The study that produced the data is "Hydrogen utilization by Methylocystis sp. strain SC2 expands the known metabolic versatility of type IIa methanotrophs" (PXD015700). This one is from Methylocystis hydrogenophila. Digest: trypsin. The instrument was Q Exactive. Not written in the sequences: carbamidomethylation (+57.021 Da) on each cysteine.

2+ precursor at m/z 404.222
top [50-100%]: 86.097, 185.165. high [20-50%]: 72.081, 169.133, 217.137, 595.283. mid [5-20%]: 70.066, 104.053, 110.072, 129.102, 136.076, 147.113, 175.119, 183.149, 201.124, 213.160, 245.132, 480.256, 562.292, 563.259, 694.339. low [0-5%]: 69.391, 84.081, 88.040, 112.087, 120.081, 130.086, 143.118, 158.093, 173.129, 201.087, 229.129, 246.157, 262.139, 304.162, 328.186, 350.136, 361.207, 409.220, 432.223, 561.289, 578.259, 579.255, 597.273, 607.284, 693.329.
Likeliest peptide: LVDAYAR
Estimated probability: 99%
PTMs: none
Chemical formula: C36H58N10O11
Bonds covered: 5 of 6
Precursor neutral mass: 806.429 Da
Stretches of unproven order: L1-V2
Annotated peaks: 72.081 -> imm. V, 86.097 -> imm. L/I, 88.040 -> imm. D, 112.087 -> imm. R-NH3, 136.076 -> imm. Y, 158.093 -> y1-NH3, 175.119 -> y1, 185.165 -> a2, 213.160 -> b2, 229.129 -> y2-NH3, 246.157 -> y2, 328.186 -> b3, 350.136 -> internal DAY, 409.220 -> y3, 480.256 -> y4, 562.292 -> b5, 578.259 -> y5-NH3, 595.283 -> y5